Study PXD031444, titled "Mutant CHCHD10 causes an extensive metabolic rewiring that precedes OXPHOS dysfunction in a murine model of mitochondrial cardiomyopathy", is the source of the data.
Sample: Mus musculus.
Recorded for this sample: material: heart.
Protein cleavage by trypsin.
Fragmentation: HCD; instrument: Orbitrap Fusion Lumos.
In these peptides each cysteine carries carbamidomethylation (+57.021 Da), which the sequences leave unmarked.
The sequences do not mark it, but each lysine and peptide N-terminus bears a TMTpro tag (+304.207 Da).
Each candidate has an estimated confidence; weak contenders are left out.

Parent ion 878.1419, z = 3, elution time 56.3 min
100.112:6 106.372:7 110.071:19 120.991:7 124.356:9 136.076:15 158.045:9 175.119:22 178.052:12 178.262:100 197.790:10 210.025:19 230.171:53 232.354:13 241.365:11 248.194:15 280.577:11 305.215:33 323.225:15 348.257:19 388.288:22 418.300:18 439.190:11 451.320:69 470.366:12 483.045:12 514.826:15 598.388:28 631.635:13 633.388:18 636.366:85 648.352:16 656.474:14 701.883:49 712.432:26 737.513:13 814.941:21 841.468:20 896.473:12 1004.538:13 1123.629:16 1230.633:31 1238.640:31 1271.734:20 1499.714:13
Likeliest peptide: KAGYQDMPEYENFK
Chance of being right: 90%
PTMs: only the fixed ones
Bonds covered: 9 of 13
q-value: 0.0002
Protein match: Protein transport protein Sec23B (Sec23b, Q9D662)
Protein positions: 671-684
Taxon: Mus musculus
Precursor neutral mass: 2631.404 Da
Peak identities: imm(Y) 136.08; tag ion 305.22; y1 451.32; b4 2+ 514.83; y2 598.39; b6 2+ 636.37; b7 2+ 701.88; y3 712.43; b1 737.51; b9 2+ 814.94; y4 841.47; b10 2+ 896.47; y5 1004.54; y7 1230.63; b6 1271.73